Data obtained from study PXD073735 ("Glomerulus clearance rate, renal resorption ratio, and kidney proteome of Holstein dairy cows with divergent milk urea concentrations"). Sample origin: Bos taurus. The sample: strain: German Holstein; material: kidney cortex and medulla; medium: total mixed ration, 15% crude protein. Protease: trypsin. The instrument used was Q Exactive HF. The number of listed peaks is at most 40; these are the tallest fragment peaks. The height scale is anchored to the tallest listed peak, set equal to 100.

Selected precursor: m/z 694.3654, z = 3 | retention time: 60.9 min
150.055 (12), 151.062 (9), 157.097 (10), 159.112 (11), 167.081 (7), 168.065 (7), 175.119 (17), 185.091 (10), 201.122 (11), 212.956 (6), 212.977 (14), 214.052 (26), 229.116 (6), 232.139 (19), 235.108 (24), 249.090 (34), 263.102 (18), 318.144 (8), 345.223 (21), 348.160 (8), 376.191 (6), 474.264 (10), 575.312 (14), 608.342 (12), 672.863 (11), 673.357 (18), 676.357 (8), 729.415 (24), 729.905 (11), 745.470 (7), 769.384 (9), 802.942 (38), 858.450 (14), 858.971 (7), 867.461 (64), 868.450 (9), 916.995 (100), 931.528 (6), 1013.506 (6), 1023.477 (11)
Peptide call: TM(ox)VEFLEQGEATLSVVRR
Assignment confidence: 90%
Not ruled out: none close
Mods: oxidation on M2 | Precursor error: +5.8 ppm | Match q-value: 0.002
Fragment annotation: 175.12 y1 | 185.09 b2-CH4SO | 201.12 LS internal | 229.12 VE internal | 249.09 b2 | 348.16 b3 | 608.34 y11^2 | 672.86 y12^2 | 673.36 b6-CH4SO | 802.94 y14^2 | 858.45 y15-H2O^2 | 867.46 y15^2 | 917.00 y16^2